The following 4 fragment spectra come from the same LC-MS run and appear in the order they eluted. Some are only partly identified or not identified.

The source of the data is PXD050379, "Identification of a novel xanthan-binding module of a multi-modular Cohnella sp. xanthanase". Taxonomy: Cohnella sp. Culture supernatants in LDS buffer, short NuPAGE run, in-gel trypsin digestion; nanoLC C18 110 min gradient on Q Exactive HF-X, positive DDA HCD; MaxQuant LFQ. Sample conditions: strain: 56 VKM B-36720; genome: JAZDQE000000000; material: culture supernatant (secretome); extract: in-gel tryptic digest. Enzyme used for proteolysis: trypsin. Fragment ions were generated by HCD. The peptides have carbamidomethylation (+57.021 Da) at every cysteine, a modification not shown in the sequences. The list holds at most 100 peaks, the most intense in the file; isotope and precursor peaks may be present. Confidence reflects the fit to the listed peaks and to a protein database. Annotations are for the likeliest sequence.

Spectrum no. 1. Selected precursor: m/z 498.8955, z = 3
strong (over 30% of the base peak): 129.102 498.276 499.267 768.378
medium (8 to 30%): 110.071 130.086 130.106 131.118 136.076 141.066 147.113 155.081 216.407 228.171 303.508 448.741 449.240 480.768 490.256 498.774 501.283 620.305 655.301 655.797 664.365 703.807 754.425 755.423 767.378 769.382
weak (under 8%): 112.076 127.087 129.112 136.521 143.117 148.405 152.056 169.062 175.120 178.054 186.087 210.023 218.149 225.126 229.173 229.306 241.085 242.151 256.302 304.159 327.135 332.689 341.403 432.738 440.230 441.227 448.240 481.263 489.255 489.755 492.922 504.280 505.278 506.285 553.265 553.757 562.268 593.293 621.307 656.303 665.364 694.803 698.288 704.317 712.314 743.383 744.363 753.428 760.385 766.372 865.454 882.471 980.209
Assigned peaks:
129.102,y1-H2O
147.113,y1
130.106,y1-H2O 13C
655.301,y11++
110.071,immonium H
655.797,y11++ 13C
501.283,y4
703.807,y12-NH3++
130.086,y1-NH3
553.757,y9-NH3++
186.087,b2
743.383,y6
169.062,b2-NH3
656.303,y11++ 13C2
562.268,y9++
712.314,y12++
218.149,y2
553.265,y9-H2O++
Candidate peptides:
#1 ANGEQDHQNPWAK, 95%
Modified residues: none
Chemical formula: C63H91N21O22

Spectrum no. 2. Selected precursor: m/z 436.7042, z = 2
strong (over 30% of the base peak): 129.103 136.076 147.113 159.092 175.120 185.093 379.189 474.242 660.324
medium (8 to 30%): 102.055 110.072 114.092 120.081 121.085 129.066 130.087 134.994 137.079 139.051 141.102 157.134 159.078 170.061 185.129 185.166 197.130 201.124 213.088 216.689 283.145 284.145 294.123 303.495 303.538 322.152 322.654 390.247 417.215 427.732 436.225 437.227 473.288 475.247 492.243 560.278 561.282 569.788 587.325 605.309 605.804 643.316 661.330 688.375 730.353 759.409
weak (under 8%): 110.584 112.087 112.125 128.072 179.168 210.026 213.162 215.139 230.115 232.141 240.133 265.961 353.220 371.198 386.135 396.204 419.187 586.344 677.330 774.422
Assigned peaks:
474.242,y4
660.324,y5
185.093,a2
159.092,immonium W
379.189,y6++
175.120,y1
661.330,y5 13C
213.088,b2
475.247,y4 13C
322.152,y5-NH3++
322.654,y5-NH3++ 13C
417.215,y3
112.087,immonium R-NH3
Candidate peptides:
#1 DPWGNQR, 80%

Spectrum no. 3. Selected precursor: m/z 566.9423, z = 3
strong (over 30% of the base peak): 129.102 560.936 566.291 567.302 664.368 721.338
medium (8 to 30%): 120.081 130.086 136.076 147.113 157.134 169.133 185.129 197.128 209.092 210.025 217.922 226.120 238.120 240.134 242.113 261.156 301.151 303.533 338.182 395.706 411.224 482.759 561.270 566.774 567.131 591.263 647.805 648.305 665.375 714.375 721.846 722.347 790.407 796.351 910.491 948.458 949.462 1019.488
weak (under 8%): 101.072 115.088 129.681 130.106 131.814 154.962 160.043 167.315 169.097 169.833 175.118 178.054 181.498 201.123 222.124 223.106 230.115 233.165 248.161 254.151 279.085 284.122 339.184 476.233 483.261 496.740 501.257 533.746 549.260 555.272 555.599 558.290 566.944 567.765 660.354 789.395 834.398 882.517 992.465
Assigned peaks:
129.102,y1-H2O
721.338,y11++
560.936,precursor-H2O+++
240.134,b2-H2O
147.113,y1
721.846,y11++ 13C
647.805,y10++
648.305,y10++ 13C
591.263,y9++
561.270,precursor-H2O+++ 13C
130.086,y1-NH3
120.081,immonium F
136.076,immonium Y
261.156,y2
722.347,y11++ 13C2
533.746,y8++
101.072,immonium Q
130.106,y1-H2O 13C
566.944,precursor+++
476.233,y7++
Candidate peptides:
#1 EKFLDDQYRNENK, 99%
Modified residues: none
Chemical formula: C73H111N21O26

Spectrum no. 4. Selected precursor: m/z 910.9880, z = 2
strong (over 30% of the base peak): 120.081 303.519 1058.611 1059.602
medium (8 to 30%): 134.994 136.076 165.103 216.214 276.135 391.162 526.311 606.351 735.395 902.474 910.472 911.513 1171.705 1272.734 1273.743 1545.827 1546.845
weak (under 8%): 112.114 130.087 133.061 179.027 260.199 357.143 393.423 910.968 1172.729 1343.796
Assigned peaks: no ion series assigned
Candidate peptides: unassigned